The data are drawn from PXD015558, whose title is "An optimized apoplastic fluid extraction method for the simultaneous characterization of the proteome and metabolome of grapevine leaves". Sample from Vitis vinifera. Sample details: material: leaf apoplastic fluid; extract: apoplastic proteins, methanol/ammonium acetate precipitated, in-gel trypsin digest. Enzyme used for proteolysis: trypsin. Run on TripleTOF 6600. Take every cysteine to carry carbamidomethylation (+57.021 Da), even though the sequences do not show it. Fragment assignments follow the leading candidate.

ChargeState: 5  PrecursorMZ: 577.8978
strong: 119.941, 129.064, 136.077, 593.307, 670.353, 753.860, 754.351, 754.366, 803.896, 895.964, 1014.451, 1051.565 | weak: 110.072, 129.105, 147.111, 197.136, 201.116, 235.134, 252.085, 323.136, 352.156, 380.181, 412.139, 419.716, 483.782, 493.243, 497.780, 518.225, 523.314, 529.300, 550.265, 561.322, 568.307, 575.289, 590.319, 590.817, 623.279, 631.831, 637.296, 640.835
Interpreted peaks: 593.307 [y_5] | 1014.451 [y_10] | 753.860 [y_16^2] | 523.314 [b_5] | 670.353 [b_6 +F] | 419.716 [b_8^2 +PA] | 497.780 [b_10^2 +GV] | 1051.565 [b_11 +G] | 590.319 [b_12^2 +Q] | 640.835 [b_13^2 +T] | 529.300 [y_5-CH4SO] | 575.289 [y_5-H2O] | 631.831 [b_13-H2O^2] | 110.072 [Imm-H] | 136.077 [Imm-Y] | 590.817 [b_12^2 iso1] | 754.351 [y_16^2 iso1] | 754.366 [y_16^2 iso1]
Top candidate: SKLHGFPAGVGQTVGAGGHISGGGYGTM(ox)LR, good, 90%
Calculated mass: 2884.4402 Da | Precursor mass error: +4.3 ppm | Matched intensity: 57% | Stretches of unproven order: S1-G5, P7-A8, G9-V10, G15-I20, S21-Y25, G26-R30